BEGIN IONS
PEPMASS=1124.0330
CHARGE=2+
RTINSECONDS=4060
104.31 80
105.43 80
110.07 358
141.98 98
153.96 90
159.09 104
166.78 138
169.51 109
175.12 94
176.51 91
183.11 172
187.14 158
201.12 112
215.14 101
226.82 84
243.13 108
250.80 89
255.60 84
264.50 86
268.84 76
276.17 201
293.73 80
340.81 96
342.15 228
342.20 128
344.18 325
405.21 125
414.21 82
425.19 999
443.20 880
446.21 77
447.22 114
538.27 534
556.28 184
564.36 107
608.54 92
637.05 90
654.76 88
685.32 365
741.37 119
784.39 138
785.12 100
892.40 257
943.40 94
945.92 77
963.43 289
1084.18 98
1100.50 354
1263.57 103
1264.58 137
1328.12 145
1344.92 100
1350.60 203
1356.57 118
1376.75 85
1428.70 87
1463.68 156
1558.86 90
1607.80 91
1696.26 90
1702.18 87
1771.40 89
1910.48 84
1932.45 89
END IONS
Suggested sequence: (pyro)-QMVTLEVLSYHASAAEEETR
Match probability: 0.99
Elemental formula: C96H151N25O35S; Theoretical neutral mass: 2246.0525 Da; Mass error: -0.5 ppm; Backbone bonds with an ion: 13 of 19; From protein: cGMP-specific 3',5'-cyclic phosphodiesterase (PDE5A, O76074); Location: 519-538; Measured neutral mass: 2246.051 Da; Residues whose order the peaks leave open: Q1-V3, S13-E17
Annotation: y1 +R at 175.12, y2 +T at 276.17, y3 +E at 405.21, y8 at 892.40, y9 +A at 963.43, y10 +H at 1100.50, y11 +Y at 1263.57, y12 +S at 1350.60, y13 +L at 1463.68, b3 +(pyro)-QMV at 342.15, b4 +T at 443.20, b5 +L at 556.28, b6 +E at 685.32, b7 +V at 784.39, b4-H2O at 425.19, b5-H2O at 538.27, int. VT-H2O at 183.11, int. TL-CO at 187.14, int. VT at 201.12, int. TL at 215.14, int. LE at 243.13, int. LEV at 342.20, int. TLE at 344.18, Imm-H at 110.07, y11 M+1 at 1264.58

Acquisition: Taxon: Homo sapiens. Experimental condition: clinical group: histologically normal; time: adult; material: platelets; extract: basic reversed-phase peptide fractionation; method: basic reversed-phase fractionation, LTQ Orbitrap Velos; fraction: 23. Cleaved with trypsin. Ion dissociation was performed by HCD.